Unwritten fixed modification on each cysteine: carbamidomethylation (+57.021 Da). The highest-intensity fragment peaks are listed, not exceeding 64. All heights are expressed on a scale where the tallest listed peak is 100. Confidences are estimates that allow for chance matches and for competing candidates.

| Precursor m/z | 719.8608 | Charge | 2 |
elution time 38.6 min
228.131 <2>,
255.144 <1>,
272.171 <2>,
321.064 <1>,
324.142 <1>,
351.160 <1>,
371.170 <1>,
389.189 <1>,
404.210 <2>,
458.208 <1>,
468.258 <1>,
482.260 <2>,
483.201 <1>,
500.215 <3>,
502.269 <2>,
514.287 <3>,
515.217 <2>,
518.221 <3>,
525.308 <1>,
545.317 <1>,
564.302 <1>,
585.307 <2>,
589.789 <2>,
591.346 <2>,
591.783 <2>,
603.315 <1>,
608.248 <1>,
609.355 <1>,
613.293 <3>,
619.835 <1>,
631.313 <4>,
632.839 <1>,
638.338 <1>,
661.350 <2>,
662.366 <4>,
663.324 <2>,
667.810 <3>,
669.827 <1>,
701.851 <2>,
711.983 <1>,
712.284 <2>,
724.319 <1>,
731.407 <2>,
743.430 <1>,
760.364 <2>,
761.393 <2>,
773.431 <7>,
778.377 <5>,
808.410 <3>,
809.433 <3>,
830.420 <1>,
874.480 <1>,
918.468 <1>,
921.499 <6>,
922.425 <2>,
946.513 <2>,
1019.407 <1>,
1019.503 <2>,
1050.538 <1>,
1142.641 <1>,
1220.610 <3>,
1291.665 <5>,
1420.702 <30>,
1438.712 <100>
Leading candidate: EKMELFGSVGK(+14.02)AE
How sure: low
Runners-up: EKMELFGSVGKAE(+14.02) [very low]
The fragments leave the site open.
Precursor neutral mass: 1437.707 Da
Ions assigned (first sequence): 371.170 -> b3-H2O | 389.189 -> b3 | 500.215 -> b4-H2O | 518.221 -> b4 | 603.315 -> a5 | 613.293 -> b5-H2O | 631.313 -> b5 | 661.350 -> y7 | 760.364 -> b6-H2O | 778.377 -> b6 | 808.410 -> y8 | 921.499 -> y9 | 922.425 -> b8 | 1050.538 -> y10 | 1220.610 -> b11 | 1291.665 -> b12 | 1438.712 -> prec

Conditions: The protein sample was treated with trypsin for digestion.